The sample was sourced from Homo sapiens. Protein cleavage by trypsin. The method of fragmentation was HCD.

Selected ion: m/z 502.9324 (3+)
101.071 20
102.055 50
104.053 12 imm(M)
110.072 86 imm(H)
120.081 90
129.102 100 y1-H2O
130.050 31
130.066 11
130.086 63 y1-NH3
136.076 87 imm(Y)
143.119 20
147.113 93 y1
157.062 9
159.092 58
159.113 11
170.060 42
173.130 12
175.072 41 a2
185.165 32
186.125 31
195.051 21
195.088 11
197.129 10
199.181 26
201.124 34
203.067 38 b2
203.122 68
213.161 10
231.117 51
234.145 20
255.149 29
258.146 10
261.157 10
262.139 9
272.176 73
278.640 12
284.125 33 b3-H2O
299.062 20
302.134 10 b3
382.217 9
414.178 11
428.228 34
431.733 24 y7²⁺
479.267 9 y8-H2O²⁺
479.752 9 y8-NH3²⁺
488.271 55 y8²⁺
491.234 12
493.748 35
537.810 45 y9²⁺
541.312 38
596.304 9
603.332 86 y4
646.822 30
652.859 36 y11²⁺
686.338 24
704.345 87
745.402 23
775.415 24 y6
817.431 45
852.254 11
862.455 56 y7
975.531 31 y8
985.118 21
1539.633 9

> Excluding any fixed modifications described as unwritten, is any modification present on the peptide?
No modifications to list.

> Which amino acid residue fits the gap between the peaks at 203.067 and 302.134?
Subtraction gives 99.067, which matches the residue mass of valine (V) (99.068).

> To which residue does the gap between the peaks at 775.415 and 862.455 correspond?
Difference 87.040, in line with serine (S) (residue mass 87.032).

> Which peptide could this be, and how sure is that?
DSVMVLSATHRYK, very strong, 99%

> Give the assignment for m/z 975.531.
m/z 975.531, ion y8, the last 8 residues (LSATHRYK), charge 1+.

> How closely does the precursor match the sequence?
The theoretical value, m/z 502.9293, yields a relative error of +6.2 ppm.